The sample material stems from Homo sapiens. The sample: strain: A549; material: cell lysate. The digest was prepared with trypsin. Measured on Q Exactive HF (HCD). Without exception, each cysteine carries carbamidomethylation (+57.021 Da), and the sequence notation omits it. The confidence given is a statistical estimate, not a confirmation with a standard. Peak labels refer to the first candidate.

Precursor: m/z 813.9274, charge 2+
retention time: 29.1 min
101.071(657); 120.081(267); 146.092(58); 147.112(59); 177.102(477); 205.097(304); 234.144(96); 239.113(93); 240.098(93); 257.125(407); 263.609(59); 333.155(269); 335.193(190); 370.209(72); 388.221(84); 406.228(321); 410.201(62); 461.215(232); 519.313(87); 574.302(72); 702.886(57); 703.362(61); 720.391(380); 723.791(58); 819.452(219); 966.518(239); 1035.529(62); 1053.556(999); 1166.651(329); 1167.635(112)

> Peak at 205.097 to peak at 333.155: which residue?
The step is 128.058; glutamine (Q) has residue mass 128.059 and matches it.

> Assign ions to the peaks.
[(1053.56, "y10"), (101.07, "imm. Q"), (177.10, "a2"), (257.13, "internal-QQ"), (720.39, "y7"), (1166.65, "y11"), (406.23, "y4"), (205.10, "b2"), (333.16, "b3"), (120.08, "imm. F"), (966.52, "y9"), (461.22, "b4"), (819.45, "y8"), (335.19, "y3"), (234.14, "y2"), (519.31, "y5"), (388.22, "y4-H2O"), (574.30, "b5"), (370.21, "internal-QQI"), (703.36, "y7-NH3"), (147.11, "y1"), (702.89, "y13-H2O²⁺")]

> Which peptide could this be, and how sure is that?
GFQQISFVNSIATSK
How sure: 0.99

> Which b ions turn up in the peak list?
b2, b3, b4 and b5.

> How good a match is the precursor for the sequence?
Theoretical m/z = 813.9279, thus error = -0.7 ppm.

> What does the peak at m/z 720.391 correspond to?
Ion: y7. m/z: 720.391. Corresponds to the last 7 residues (NSIATSK), charge 1+.